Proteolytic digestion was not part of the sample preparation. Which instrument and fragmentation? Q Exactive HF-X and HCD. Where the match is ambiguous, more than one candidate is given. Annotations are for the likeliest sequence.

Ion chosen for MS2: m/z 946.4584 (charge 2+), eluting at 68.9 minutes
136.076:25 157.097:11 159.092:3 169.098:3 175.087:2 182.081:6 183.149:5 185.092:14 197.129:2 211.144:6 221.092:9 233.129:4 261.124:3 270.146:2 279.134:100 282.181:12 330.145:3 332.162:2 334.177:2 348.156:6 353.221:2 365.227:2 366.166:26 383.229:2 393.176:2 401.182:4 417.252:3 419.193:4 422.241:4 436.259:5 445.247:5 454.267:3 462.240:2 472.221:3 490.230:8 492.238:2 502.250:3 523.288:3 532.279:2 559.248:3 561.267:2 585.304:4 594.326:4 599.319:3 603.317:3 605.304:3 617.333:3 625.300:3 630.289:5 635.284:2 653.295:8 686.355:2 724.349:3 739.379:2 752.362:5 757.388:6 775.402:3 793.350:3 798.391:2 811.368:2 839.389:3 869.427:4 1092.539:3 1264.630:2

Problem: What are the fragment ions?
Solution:
m/z 136.076: imm(Y)
m/z 157.097: SP-CO internal
m/z 169.098: AP internal
m/z 182.081: y1
m/z 183.149: PL-CO internal
m/z 185.092: SP internal
m/z 211.144: PL internal
m/z 261.124: y2-H2O
m/z 270.146: b3
m/z 279.134: y2
m/z 282.181: APL internal
m/z 332.162: APY internal
m/z 334.177: AYV internal
m/z 348.156: y3-H2O
m/z 353.221: APLA internal
m/z 366.166: y3
m/z 383.229: b4
m/z 393.176: AYSA internal
m/z 419.193: YSAP internal
m/z 436.259: b5-H2O
m/z 445.247: PLAY internal
m/z 454.267: b5
m/z 490.230: PYSAA internal
m/z 532.279: PLAYS internal
m/z 599.319: b6-H2O
m/z 603.317: PLAYSA internal
m/z 617.333: b6
m/z 653.295: PYSAAY internal
m/z 686.355: b7-H2O
m/z 752.362: y7-H2O
m/z 757.388: b8-H2O
m/z 775.402: b8
m/z 839.389: y8-H2O
m/z 1264.630: b13

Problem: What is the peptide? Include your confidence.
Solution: TAPLAYSAPYSAAYVSPY - 0.99

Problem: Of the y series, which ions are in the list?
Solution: y1, y2 and y3.